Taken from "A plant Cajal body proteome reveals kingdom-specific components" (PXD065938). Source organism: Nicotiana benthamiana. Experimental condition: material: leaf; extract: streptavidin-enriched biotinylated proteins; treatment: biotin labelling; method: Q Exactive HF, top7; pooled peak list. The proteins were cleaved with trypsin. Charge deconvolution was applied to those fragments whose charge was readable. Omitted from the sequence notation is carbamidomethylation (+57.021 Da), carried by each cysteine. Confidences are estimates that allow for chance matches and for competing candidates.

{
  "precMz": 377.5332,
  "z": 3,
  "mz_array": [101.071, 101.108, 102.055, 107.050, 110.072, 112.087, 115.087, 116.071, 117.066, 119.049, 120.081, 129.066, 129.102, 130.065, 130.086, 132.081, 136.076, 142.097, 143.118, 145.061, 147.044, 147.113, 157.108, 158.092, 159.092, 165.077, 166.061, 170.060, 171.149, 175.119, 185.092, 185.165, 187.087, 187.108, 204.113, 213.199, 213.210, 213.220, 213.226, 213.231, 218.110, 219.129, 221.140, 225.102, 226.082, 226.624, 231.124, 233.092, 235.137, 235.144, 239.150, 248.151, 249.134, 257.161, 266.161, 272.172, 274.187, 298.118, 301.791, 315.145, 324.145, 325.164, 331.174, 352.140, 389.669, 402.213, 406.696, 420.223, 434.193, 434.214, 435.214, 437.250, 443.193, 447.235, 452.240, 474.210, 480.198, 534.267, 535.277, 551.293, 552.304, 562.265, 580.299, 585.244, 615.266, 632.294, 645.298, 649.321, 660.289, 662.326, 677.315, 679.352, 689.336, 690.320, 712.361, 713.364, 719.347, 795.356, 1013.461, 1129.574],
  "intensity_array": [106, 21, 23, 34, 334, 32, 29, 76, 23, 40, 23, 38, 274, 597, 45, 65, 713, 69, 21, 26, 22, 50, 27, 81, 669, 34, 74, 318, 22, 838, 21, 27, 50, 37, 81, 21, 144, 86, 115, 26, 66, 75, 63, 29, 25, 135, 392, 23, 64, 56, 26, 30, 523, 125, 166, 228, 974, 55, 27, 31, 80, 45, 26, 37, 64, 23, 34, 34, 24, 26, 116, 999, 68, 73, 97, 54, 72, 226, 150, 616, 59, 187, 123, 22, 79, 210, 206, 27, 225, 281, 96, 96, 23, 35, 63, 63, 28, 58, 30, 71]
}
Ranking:
* KHWQNYVR | 99%
Formula: C52H75N17O12
Calculated monoisotopic mass: 1129.5781 Da
Precursor mass error: -0.3 ppm
Bonds covered: 6 of 7
Order not fixed by the main ion series: K1-H2
Fragment ions:
mz,ion
101.071,Q immonium
101.108,a1
110.072,H immonium
112.087,R-NH3 immonium
136.076,Y immonium
157.108,y1-H2O
158.092,y1-NH3
159.092,W immonium
175.119,y1
218.110,b3-NH3++
219.129,y3++
226.624,b3++
248.151,b2-H2O
249.134,b2-NH3
257.161,y2-NH3
266.161,b2
274.187,y2
315.145,WQ internal
324.145,HW internal
420.223,y3-NH3
435.214,b3-NH3
437.250,y3
452.240,b3
534.267,y4-NH3
551.293,y4
552.304,a4
580.299,b4
662.326,y5-NH3
677.315,b5-NH3
679.352,y5